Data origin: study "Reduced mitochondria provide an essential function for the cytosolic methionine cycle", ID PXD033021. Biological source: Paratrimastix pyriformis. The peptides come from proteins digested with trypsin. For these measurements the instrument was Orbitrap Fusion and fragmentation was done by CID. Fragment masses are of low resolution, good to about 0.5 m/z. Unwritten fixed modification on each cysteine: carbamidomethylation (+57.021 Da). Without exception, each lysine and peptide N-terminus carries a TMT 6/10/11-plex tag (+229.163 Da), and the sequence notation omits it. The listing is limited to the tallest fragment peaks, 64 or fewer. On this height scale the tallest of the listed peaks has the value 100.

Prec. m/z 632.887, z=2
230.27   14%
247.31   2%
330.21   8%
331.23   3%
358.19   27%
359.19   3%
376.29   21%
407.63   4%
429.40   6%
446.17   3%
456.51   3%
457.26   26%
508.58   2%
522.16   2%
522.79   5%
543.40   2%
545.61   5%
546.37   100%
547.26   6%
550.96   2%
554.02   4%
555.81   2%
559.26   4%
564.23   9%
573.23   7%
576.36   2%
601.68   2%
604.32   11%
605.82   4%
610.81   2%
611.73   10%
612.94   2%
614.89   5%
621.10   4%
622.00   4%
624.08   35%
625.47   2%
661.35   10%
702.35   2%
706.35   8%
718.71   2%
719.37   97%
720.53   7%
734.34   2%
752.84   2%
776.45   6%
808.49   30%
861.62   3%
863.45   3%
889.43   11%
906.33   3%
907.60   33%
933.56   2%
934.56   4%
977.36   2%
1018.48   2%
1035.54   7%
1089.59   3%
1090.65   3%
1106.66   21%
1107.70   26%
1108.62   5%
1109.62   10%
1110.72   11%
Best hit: QVFDGLK
Certainty: very high
PTMs: only the fixed ones | Molecular formula: C53[13C]8H99N11[15N]2O15 | Matched intensity: 66% | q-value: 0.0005 | Organism: Paratrimastix pyriformis | Residues the ladder does not order: none
What each peak is:
* 330.21 = a_1
* 358.19 = b_1
* 376.29 = y_1
* 429.40 = a_2
* 457.26 = b_2
* 546.37 = y_3
* 547.26 = y_3 13C
* 576.36 = a_3
* 604.32 = b_3
* 624.08 = precursor-H2O++
* 661.35 = y_4
* 702.35 = b_4-NH3
* 719.37 = b_4
* 720.53 = b_4 13C
* 776.45 = b_5
* 808.49 = y_5
* 889.43 = b_6
* 907.60 = y_6